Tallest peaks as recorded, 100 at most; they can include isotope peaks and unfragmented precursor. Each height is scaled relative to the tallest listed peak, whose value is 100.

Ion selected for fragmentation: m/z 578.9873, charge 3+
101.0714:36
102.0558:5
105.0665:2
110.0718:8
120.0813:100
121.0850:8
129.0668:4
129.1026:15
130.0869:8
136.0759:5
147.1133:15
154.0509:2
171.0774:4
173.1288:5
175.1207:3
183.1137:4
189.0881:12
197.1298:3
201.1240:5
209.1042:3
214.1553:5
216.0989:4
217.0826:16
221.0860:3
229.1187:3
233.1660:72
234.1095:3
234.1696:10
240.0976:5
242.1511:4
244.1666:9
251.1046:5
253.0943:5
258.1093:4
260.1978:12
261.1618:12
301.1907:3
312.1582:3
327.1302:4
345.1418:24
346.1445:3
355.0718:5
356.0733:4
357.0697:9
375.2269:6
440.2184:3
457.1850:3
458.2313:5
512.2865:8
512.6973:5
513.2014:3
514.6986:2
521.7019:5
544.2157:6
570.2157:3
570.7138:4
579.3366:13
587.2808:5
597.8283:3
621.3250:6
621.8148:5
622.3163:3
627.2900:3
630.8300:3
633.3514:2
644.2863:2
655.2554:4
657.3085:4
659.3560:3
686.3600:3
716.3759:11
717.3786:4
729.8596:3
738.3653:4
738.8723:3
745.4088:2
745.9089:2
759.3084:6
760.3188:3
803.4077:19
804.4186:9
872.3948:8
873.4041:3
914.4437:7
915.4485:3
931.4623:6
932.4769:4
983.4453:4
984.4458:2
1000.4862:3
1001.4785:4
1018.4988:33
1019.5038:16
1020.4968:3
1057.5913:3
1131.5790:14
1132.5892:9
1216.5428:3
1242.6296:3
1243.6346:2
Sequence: GAVELAHAVVDATKEPK
Confidence: fairly confident, 90%
Mods: none
Precursor mass error: +5.1 ppm
Share of listed intensity explained: 15%
Taxon: Saccharomyces cerevisiae
Neutral mass: 1733.940 Da
Order taken from the database: G1-A2, V3-L5, A8-E15
Labelled peaks: a2 (101.0714), Imm-E (102.0558), Imm-H (110.0718), b2 (129.0668), y1-H2O (129.1026), y1-NH3 (130.0869), y1 (147.1133), y4-H2O²⁺ (242.1511), y2 (244.1666), y11²⁺ (597.8283), y12²⁺ (633.3514), y14-H2O²⁺ (745.4088), y14-H2O²⁺ isotope (745.9089), y10 (1057.5913)

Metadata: The sample material stems from Saccharomyces cerevisiae. Recorded for this sample: material: mitochondria; genotype: fmp40 deletion; method: Orbitrap Exploris 480, DDA positive mode. The proteins had been digested by trypsin. MS2 fragmentation method: HCD.